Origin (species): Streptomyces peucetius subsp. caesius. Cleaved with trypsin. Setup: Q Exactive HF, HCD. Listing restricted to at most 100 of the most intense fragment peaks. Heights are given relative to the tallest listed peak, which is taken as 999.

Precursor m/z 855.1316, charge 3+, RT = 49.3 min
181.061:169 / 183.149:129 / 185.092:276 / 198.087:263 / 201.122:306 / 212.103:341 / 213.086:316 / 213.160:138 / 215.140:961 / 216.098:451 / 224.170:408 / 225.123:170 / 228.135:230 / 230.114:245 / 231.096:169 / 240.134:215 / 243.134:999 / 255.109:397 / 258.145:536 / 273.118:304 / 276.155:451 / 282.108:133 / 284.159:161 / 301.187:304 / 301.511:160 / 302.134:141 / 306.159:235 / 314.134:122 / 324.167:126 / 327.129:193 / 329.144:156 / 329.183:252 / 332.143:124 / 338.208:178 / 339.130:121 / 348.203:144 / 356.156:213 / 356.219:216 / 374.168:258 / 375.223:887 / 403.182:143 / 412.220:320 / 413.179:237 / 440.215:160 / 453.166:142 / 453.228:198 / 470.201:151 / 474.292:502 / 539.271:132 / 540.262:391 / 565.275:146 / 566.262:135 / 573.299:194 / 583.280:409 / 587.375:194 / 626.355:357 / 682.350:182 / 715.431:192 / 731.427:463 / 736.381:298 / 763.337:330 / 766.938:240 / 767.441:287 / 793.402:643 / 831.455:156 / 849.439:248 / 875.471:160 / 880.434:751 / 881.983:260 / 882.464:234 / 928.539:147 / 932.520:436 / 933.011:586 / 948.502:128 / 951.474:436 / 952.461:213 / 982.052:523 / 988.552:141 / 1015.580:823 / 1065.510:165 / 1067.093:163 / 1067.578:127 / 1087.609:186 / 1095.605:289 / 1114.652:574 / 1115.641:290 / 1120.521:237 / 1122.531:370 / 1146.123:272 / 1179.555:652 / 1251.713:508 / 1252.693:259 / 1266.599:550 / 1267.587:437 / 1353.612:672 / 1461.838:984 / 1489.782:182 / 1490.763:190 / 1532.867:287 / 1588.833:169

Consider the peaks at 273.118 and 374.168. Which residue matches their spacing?
The difference is 101.050, which corresponds to threonine (T), residue mass 101.048.

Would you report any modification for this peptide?
No.

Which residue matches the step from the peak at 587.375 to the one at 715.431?
The observed gap, 128.056, agrees with the residue mass of glutamine (Q), 128.059.

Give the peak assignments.
276.16  y2
375.22  y3
474.29  y4
587.38  y5
715.43  y6
928.54  y8
1015.58  y9
1114.65  y10
1251.71  y11
626.36  y11++
1461.84  y13
731.43  y13++
1532.87  y14
766.94  y14++
831.46  y15++
881.98  y16++
932.52  y17++
982.05  y18++
1067.09  y20++
1095.61  y21++
1146.12  y22++
273.12  b3
374.17  b4
258.15  y2-H2O
255.11  b3-H2O
356.16  b4-H2O
413.18  b5-H2O
470.20  b6-H2O
583.28  b7-H2O
682.35  b8-H2O
849.44  precursor-NH3+++
198.09  internal TGG-H2O
216.10  internal TGG
228.14  internal GGI
302.13  internal TEA
314.13  internal TTE-H2O
324.17  internal HVS
329.18  internal TGGI
332.14  internal TTE
348.20  internal PIH
403.18  internal TTEA
767.44  y14++ 13C

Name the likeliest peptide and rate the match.
1. GSQTGGIVTTEAPIHVSNVQLVVEK (confidence 99%)

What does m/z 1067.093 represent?
Ion: y20++. m/z: 1067.093. Corresponds to the last 20 residues (GIVTTEAPIHVSNVQLVVEK), charge 2+.

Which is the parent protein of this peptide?
Large ribosomal subunit protein uL24 (rplX, A0ABY6IDG6), residues 53 to 77.

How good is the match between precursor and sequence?
m/z (calc) = 855.1291; error = +3.0 ppm.